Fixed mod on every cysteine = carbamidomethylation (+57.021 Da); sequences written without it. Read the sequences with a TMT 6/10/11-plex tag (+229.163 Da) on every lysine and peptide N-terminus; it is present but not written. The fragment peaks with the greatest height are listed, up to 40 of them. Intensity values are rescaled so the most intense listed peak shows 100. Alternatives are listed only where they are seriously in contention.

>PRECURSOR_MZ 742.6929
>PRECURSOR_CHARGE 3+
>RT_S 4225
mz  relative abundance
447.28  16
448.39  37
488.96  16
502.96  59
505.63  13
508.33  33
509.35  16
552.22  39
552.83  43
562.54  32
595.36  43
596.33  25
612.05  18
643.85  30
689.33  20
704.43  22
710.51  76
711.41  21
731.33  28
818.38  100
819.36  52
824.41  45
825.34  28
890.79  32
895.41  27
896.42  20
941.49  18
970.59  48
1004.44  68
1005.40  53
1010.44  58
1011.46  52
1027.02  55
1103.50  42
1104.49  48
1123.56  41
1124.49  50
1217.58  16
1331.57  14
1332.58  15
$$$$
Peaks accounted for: y8++ (448.39); y9++ (505.63); y4 (508.33); y10++ (562.54); y5 (595.36); y11++ (612.05); b5 (689.33); y6 (710.51); y6 isotope (711.41); b6 (818.38); b6 isotope (819.36); y7 (824.41); y7 isotope (825.34); y16++ (890.79); y8 (895.41); y8 isotope (896.42); b7 (1004.44); b7 isotope (1005.40); y9 (1010.44); b8 (1103.50); y10 (1123.56); b10 (1331.57)
Best candidate: ESGGEEWVLDANDSPVHR 0.99
Precursor mass error: +0.8 ppm
Intensity explained: 59%
Bonds covered: 11 of 17
Observed mass: 2225.057 Da
Order taken from the database: E1-S2, G3-E5, P15-R18

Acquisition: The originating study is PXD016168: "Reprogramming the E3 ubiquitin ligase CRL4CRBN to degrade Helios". Taxon: Homo sapiens. The sample: run type: fraction series; strain: Jurkat; material: cells; health: T-cell acute lymphoblastic leukemia cell line; time: 4 hours; tmt channels: vehicle (DMSO) x3, ALV1 1 µM, ALV2 1 µM; fraction: 2. For digestion, trypsin was used. How were the spectra acquired? On Orbitrap Fusion Lumos, using CID. MS2 resolution: low (0.5 m/z tolerance).